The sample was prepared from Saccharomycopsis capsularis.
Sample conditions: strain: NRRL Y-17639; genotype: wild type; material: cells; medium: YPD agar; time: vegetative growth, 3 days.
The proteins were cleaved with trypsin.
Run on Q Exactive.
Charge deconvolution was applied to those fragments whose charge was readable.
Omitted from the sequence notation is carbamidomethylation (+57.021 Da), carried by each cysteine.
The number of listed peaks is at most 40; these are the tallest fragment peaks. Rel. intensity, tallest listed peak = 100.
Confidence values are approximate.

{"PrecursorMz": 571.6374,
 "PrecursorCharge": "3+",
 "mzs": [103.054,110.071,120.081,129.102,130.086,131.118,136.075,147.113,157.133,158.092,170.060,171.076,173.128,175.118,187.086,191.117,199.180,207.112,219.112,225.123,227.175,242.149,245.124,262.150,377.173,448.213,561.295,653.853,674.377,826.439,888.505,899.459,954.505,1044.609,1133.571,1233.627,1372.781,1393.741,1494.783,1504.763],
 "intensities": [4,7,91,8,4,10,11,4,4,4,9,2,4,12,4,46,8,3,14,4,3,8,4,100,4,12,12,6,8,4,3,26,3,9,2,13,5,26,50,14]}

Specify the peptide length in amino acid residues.
It contains 15 residues.

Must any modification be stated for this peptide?
None to report.

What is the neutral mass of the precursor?
In daltons, 1711.890, from (m/z − 1.00728) × 3.

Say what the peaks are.
262.15: y2 | 120.08: imm F | 1494.78: y13 | 191.12: a2 | 1393.74: y12 | 219.11: b2 | 448.21: y4 | 175.12: y1 | 561.30: y5 | 136.08: imm Y | 1044.61: y9 | 674.38: y6 | 199.18: LL-28 internal | 158.09: y1-17 | 245.12: y2-17 | 377.17: y3 | 888.51: y8 | 227.18: LL internal

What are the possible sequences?
AFTAYDRTLLIADSR
Confidence: confident, 99%
Next best: -

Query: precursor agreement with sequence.
m/z (calc) = 571.6371; error = +0.6 ppm.